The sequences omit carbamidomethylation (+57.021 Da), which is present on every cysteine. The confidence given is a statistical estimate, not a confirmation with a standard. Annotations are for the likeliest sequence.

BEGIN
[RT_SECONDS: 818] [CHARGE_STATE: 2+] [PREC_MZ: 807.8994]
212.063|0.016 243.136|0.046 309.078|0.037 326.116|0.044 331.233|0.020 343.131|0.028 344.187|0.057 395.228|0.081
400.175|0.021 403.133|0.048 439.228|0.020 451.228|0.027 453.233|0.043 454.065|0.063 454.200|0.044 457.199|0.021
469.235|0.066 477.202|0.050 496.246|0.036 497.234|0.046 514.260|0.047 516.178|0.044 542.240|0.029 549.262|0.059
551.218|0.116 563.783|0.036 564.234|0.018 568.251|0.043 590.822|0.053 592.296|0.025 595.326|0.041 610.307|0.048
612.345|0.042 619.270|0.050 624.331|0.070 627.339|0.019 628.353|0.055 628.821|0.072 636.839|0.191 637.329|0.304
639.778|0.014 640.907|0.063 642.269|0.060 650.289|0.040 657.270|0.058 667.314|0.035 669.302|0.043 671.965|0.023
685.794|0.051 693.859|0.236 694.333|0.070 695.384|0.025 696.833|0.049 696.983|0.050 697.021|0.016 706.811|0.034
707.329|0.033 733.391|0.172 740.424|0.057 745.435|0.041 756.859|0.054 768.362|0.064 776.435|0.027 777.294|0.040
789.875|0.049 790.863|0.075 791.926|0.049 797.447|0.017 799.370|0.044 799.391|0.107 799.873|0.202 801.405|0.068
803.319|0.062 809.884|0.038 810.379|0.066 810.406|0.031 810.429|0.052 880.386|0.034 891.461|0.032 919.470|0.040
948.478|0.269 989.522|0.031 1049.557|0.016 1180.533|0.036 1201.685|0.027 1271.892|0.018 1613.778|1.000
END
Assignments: 212.06 b(2)-NH3+, 331.23 y(3)+, 343.13 b(3)+, 439.23 int. NPQV, 551.22 b(5)-NH3+, 568.25 b(5)+, 636.84 y(12)++, 650.29 b(6)-NH3+, 667.31 b(6)+, 693.86 y(13)++, 733.39 y(6)+, 799.39 prec-NH3++, 891.46 y(8)+, 948.48 y(9)+
Best hit: NNNPQVGSACLEAIK
Posterior probability: 99%
PTMs: only the fixed ones
Molecular formula: C66H111N21O24S
Calculated monoisotopic mass: 1613.7832 Da
Bonds covered: 7 of 14
Protein match: Decapping nuclease RAI1 (RAI1, P53063)
Position in protein: 304-318
Organism: Saccharomyces cerevisiae
Stretches of unproven order: P4-Q5, S8-A9, C10-E12, A13-K15

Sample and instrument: Sample: Saccharomyces cerevisiae. The sample: strain: BY4741; material: isolated vacuoles; genotype: vps35 deletion; time: stationary phase. Proteins were cut into peptides with trypsin. What were the spectra measured on? timsTOF Pro.